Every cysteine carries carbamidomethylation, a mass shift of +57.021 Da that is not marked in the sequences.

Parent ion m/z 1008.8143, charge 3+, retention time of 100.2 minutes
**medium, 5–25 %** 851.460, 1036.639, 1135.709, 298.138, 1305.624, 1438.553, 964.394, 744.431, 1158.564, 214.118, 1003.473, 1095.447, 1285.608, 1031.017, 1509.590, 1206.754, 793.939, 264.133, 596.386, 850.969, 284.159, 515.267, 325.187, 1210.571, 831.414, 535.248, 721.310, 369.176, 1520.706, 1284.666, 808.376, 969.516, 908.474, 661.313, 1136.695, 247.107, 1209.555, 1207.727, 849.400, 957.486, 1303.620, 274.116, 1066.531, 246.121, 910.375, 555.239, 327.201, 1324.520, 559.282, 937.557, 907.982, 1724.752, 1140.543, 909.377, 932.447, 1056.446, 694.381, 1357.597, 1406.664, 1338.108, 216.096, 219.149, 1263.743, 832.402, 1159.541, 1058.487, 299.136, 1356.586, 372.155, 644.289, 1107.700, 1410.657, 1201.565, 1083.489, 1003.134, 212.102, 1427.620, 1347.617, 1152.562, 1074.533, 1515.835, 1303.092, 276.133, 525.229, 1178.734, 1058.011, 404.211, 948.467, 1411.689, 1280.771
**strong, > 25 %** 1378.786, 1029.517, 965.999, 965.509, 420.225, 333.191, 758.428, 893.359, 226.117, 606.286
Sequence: NVILRPLMVVAGDHANNDMAGDDADSWK (0.99)
PTMs: none; Calculated mass: 3023.4229 Da; Intensity explained: 45%; Bonds covered: 21 of 27; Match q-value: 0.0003; Precursor neutral mass: 3023.421 Da; Order not fixed by the main ion series: N1-V2, L4-R5, P6-M8, G21-D22, W27-K28
Peaks accounted for:
  214.118 b2
  246.121 internal SW-CO
  274.116 internal SW
  327.201 b3
  333.191 y2
  420.225 y3
  535.248 y4
  596.386 b5
  606.286 y5
  721.310 y6
  758.428 b14²⁺
  793.939 b15²⁺
  850.969 b16²⁺
  893.359 y8
  907.982 b17²⁺
  937.557 b8
  964.394 y9
  965.509 b18²⁺
  1003.134 p-NH3³⁺
  1003.473 p-NH3³⁺ iso1
  1031.017 b19²⁺
  1036.639 b9
  1058.011 b20-NH3²⁺
  1066.531 b20²⁺
  1095.447 y10
  1107.700 a10
  1135.709 b10
  1152.562 b22²⁺
  1178.734 a11
  1201.565 b23-NH3²⁺
  1206.754 b11
  1263.743 b12
  1303.092 b25²⁺
  1324.520 y12
  1338.108 b26-NH3²⁺
  1378.786 b13
  1438.553 y13
  1509.590 y14
  1515.835 b14

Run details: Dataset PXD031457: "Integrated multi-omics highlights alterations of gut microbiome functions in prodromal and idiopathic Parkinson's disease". Sample details: organism: human gut metagenome; material: feces. The protease used was trypsin. Data acquired on Q Exactive HF.